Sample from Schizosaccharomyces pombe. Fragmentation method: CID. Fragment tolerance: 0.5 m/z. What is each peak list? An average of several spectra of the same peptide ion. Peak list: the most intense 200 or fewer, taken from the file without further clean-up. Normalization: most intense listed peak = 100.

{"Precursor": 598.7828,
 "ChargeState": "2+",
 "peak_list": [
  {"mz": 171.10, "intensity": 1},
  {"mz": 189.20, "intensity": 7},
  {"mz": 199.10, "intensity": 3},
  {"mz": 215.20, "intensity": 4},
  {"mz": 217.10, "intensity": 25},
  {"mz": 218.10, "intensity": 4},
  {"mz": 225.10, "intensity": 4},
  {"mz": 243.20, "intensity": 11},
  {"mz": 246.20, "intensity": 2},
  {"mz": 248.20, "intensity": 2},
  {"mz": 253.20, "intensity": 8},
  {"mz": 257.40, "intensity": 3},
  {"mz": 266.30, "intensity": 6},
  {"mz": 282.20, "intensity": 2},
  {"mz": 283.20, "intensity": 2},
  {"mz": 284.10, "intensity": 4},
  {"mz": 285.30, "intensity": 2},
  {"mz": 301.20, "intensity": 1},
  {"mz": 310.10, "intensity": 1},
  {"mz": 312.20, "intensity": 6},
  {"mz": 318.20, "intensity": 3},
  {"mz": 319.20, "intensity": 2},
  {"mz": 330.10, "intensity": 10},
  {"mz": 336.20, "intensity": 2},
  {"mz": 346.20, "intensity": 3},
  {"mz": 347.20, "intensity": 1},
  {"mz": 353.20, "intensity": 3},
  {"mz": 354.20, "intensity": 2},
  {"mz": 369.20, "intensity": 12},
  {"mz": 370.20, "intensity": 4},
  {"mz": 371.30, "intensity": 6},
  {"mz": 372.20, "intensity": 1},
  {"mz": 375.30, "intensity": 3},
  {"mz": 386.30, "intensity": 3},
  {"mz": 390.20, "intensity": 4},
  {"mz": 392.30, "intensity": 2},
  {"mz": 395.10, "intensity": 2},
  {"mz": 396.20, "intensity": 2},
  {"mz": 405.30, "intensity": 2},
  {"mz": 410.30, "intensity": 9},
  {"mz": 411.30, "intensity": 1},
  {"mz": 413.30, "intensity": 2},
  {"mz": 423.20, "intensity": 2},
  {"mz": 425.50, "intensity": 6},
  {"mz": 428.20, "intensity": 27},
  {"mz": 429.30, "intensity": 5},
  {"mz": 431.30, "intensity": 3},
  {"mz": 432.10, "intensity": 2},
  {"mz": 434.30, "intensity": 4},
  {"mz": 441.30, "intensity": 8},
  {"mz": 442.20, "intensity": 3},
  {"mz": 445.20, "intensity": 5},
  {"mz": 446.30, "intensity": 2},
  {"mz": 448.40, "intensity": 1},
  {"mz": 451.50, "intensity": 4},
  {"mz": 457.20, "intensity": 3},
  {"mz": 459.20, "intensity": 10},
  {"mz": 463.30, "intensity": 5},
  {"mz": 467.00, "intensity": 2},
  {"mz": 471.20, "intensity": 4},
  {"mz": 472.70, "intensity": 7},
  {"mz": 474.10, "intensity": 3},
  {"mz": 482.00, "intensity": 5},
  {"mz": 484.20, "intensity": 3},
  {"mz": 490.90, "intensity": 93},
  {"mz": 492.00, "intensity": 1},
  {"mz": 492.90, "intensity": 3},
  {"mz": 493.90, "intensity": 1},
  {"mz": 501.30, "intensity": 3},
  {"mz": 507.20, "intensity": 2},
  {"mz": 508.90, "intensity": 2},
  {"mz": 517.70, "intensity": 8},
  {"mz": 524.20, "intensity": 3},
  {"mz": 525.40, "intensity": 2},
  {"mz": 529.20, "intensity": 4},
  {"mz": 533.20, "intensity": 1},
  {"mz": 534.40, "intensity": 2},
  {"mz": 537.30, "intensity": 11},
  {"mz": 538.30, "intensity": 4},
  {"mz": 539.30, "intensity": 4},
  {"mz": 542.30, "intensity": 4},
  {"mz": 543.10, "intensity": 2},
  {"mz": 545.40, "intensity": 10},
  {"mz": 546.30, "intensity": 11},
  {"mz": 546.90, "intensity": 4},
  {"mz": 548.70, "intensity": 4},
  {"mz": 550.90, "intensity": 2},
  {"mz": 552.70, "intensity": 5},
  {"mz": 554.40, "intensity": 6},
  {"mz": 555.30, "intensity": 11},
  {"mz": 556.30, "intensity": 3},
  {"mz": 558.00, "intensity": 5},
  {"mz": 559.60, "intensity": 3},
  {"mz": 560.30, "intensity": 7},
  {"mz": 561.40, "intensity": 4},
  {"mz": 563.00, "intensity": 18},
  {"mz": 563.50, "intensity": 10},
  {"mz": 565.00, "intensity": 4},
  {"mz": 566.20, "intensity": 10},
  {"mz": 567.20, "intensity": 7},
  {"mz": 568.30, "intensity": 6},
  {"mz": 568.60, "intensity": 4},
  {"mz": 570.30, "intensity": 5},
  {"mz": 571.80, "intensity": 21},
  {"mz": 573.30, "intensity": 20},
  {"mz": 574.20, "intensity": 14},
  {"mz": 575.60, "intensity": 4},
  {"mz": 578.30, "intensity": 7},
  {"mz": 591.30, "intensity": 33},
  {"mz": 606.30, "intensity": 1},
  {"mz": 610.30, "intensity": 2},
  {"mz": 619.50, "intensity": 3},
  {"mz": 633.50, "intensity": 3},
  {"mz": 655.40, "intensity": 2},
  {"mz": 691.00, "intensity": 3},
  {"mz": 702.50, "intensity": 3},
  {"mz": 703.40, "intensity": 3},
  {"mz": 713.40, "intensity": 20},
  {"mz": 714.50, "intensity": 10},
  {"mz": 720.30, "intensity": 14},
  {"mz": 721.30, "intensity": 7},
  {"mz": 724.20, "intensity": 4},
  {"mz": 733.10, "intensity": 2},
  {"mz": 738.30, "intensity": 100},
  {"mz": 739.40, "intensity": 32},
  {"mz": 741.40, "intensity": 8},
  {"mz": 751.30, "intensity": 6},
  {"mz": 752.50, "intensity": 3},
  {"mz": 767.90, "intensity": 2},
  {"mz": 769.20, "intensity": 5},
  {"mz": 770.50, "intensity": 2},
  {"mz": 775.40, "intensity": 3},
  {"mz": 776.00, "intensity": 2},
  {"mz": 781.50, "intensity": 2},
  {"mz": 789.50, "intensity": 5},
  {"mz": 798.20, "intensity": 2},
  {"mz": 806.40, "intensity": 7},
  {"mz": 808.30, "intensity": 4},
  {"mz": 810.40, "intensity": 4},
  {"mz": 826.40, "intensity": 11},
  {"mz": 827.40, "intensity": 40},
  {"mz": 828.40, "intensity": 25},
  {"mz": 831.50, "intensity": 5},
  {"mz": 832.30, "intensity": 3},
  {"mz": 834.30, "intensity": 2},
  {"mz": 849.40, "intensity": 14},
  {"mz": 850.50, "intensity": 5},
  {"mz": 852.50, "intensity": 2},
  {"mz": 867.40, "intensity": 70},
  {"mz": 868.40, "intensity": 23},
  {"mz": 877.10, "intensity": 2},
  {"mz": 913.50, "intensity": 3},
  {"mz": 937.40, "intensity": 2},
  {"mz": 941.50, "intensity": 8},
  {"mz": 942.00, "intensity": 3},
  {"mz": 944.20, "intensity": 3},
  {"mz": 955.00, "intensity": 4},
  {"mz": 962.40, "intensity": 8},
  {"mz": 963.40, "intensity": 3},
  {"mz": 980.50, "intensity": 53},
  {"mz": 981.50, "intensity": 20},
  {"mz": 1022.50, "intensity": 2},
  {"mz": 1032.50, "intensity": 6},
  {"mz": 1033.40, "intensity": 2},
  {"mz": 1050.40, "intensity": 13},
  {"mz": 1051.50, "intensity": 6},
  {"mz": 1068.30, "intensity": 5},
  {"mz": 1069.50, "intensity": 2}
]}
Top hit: SELEFYGSHK
Estimated confidence: very high, 99%
Other contenders: none
Calculated monoisotopic mass: 1195.5510 Da | Share of listed intensity explained: 50% | Bonds covered: 9 of 9 | Species: Schizosaccharomyces pombe
Interpreted peaks: 199.10 b(2)-H2O, 217.10 b(2), 284.10 y(2), 312.20 b(3)-H2O, 330.10 b(3), 353.20 y(3)-H2O, 371.30 y(3), 372.20 y(3) iso1, 410.30 y(4)-H2O, 411.30 y(4)-H2O iso1, 428.20 y(4), 429.30 y(4) iso1, 459.20 b(4), 490.90 y(8) 2+, 546.30 y(9)-H2O 2+, 555.30 y(9) 2+, 573.30 y(5)-H2O, 591.30 y(5), 720.30 y(6)-H2O, 738.30 y(6), 739.40 y(6) iso1, 751.30 b(6)-H2O, 826.40 b(7), 849.40 y(7)-H2O, 850.50 y(7)-H2O iso1, 867.40 y(7), 868.40 y(7) iso1, 980.50 y(8), 981.50 y(8) iso1, 1050.40 b(9), 1051.50 b(9) iso1